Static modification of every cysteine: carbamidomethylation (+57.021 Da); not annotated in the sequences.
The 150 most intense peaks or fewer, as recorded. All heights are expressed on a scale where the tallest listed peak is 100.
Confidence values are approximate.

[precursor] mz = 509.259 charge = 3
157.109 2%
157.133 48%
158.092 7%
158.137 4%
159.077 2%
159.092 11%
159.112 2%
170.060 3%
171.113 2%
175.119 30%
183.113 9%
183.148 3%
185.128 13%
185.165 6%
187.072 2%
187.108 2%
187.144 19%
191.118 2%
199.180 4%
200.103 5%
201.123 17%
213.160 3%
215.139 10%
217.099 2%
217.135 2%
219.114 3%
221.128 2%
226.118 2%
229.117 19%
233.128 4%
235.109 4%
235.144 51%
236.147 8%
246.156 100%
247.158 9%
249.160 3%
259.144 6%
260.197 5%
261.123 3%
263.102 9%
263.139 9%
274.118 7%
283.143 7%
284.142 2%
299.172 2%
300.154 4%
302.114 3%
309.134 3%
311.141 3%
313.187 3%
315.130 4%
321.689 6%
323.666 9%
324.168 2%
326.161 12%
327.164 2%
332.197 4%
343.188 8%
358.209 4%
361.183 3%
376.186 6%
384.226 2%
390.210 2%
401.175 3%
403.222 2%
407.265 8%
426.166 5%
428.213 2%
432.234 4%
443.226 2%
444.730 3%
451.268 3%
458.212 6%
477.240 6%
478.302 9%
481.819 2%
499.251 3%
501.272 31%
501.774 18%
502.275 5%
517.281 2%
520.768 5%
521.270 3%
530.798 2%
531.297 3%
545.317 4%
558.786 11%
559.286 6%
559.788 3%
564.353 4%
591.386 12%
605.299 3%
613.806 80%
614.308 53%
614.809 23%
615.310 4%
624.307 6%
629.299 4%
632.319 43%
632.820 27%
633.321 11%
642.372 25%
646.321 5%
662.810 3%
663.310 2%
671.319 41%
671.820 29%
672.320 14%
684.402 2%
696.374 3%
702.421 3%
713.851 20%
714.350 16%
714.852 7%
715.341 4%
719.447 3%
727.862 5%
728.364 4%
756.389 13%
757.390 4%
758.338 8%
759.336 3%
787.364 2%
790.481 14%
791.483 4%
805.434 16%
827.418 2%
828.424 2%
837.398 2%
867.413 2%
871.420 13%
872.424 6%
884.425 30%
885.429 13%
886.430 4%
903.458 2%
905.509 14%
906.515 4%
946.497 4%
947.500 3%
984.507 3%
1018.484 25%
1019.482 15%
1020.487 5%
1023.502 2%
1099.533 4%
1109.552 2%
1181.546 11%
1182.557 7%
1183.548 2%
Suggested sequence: VYFDLLEERDAR, 99%
Modified residues: none | Formula: C68H104N18O22 | Theoretical neutral mass: 1524.7573 Da | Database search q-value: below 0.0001 | Protein match: 2-oxoglutarate dehydrogenase E1 component (sucA, Q5LXC7) | Protein's organism: Ruegeria pomeroyi | Order not shown by the fragments: L6-E7
Annotated peaks:
157.109: y1-H2O
158.092: y1-NH3
175.119: y1
235.144: a2
236.147: a2+i
246.156: y2
247.158: y2+i
259.144: y4²⁺
263.139: b2
323.666: y5²⁺
324.168: y5²⁺+i
361.183: y3
376.186: FDL internal
401.175: ERD internal
426.166: YFD internal
444.730: y7²⁺
501.272: y8²⁺
501.774: y8²⁺+i
502.275: y8²⁺+2i
517.281: y4
558.786: y9²⁺
559.286: y9²⁺+i
559.788: y9²⁺+2i
629.299: y5-NH3
632.319: y10²⁺
632.820: y10²⁺+i
633.321: y10²⁺+2i
646.321: y5
713.851: y11²⁺
714.350: y11²⁺+i
714.852: y11²⁺+2i
758.338: y6-NH3
759.336: y6-NH3+i
871.420: y7-NH3
872.424: y7-NH3+i
984.507: y8-NH3
1099.533: y9-NH3
Further peaks fit a co-eluting peptide: ALDWRPYFSNTR, 3+, precursor 509.26. Ions: b2 185.128, b3 300.154, y3 390.210, y4 477.240, y5 624.307, y7 884.425

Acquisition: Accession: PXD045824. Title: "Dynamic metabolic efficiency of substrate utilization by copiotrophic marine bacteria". Organisms in this study: Alteromonas macleodii and Ruegeria pomeroyi DSS-3. Experimental condition: strain: DSS-3; material: cells; medium: glucose + acetate. Digestion was done with trypsin. The experiment used Orbitrap Fusion as its mass spectrometer.